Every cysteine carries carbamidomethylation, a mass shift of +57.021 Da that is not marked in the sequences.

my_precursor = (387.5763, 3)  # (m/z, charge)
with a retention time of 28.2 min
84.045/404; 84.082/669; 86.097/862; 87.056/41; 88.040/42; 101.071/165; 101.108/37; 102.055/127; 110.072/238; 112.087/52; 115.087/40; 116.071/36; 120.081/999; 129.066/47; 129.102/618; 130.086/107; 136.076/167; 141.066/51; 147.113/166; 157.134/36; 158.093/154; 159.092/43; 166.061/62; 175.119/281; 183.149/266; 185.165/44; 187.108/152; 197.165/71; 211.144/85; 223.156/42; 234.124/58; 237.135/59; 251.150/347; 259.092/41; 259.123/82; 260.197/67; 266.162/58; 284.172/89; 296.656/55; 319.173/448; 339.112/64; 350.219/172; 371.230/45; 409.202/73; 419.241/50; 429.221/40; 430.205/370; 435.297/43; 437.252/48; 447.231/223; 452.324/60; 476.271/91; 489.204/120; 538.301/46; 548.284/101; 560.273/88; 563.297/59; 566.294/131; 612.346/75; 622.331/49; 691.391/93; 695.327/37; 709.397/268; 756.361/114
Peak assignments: y1 +K 147.113, y2 +H 284.172, y5 +TQV 612.346, y6 +P 709.397, b4 452.324, y1-H2O 129.102, y1-NH3 130.086, y2-H2O 266.162, y6-H2O 691.391, b4-NH3 435.297, a1 101.108, internal PTQVH 563.297, imm Q-NH3 84.045, imm K-NH3 84.082, imm L/I 86.097, imm Q 101.071, imm H 110.072
Candidates:
* KIPLPTQVHK: highly likely
Mods: none; Molecular formula: C54H93N15O13; Monoisotopic mass: 1159.7077 Da; Mass error: -0.6 ppm; Intensity explained: 41%; Bonds covered: 4 of 9; Stretches of unproven order: K1-L4, T6-V8
Probably co-isolated: LHVSEFQGSR (3+, m/z 387.20): y1 175.119, b2 251.150, y3 319.173, b3 350.219, b4 437.252, y4 447.231, b5 566.294

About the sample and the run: Sample: Schistosoma mansoni. Sample details: material: esophageal fragment; time: adult, 45 days after mouse infection. Protease for the digest: trypsin.